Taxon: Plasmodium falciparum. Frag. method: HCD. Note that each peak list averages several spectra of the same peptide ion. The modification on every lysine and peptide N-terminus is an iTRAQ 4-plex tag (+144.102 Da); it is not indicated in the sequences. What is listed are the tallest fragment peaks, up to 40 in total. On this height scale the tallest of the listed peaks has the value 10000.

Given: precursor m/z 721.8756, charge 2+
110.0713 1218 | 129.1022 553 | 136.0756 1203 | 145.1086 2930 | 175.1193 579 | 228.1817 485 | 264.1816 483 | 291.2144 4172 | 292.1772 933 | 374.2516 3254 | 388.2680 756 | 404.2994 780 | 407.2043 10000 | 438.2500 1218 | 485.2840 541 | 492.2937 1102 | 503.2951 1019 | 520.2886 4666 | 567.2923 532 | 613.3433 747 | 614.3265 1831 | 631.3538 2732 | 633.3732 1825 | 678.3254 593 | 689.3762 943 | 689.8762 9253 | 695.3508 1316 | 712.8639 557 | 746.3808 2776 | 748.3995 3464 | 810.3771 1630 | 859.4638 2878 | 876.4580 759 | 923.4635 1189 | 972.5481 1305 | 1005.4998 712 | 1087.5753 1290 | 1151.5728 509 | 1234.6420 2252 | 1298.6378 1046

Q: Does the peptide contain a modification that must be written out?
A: Yes, specifically oxidation on M8.

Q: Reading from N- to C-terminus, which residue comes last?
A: K (lysine).

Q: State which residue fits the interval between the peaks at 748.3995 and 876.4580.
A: Taking the difference yields 128.0585, in agreement with glutamine (Q), residue mass 128.0586.

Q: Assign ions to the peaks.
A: 145.11 -> tag ion | 264.18 -> a1 | 291.21 -> y1 | 292.18 -> b1 | 374.25 -> y2-CH4SO | 407.20 -> b2 | 438.25 -> y2 | 492.29 -> a3 | 503.30 -> y3-CH4SO | 520.29 -> b3 | 567.29 -> y3 | 631.35 -> y4-CH4SO | 633.37 -> b4 | 678.33 -> y4-NH3 | 689.88 -> prec-CH4SO²⁺ | 695.35 -> y4 | 712.86 -> prec-H2O²⁺ | 746.38 -> y5-CH4SO | 748.40 -> b5 | 810.38 -> y5 | 859.46 -> y6-CH4SO | 876.46 -> b6 | 923.46 -> y6 | 972.55 -> y7-CH4SO | 1005.50 -> b7 | 1087.58 -> y8-CH4SO | 1151.57 -> y8

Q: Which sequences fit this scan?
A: FDILDQEM[Oxidation]K, 0.99

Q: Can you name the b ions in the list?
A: b1, b2, b3, b4, b5, b6 and b7.